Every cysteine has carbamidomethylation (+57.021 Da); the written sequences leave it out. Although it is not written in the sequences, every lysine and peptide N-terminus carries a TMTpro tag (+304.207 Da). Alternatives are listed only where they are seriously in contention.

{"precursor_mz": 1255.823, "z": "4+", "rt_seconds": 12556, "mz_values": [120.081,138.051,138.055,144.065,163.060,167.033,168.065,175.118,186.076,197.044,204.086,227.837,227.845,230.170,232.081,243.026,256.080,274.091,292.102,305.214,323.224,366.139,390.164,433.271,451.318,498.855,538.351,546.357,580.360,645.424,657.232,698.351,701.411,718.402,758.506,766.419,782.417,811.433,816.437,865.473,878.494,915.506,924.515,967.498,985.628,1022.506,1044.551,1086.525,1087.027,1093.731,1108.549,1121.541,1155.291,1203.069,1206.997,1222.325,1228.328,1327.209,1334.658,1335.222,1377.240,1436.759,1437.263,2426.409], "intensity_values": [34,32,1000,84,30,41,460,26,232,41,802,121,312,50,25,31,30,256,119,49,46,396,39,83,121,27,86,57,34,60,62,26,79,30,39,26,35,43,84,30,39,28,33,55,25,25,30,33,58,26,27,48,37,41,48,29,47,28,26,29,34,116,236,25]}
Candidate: QLVLNLTGNTLCAGGASDEK plus an N-glycan near 2351 Da; its composition is open, 90%
Fragment assignments:
* 451.32 = y1
* 580.36 = y2
* 782.42 = y4
* 967.50 = y7
* 433.27 = b1
* 546.36 = b2
* 645.42 = b3
* 758.51 = b4
* 985.63 = b6
* 138.06 = oxonium HexNAc fragment
* 144.07 = oxonium HexNAc fragment
* 168.07 = oxonium HexNAc-2H2O
* 186.08 = oxonium HexNAc-H2O
* 204.09 = oxonium HexNAc
* 366.14 = oxonium HexHexNAc
* 1335.22 = Y0²⁺
* 1436.76 = Y1²⁺
* 305.21 = intact tag
* 1437.26 = Y1²⁺ 13C

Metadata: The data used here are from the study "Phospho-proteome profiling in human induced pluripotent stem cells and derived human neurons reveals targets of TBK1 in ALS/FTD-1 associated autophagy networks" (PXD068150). The specimen is from Homo sapiens. Digestion protease: trypsin. Fragmentation was carried out by HCD.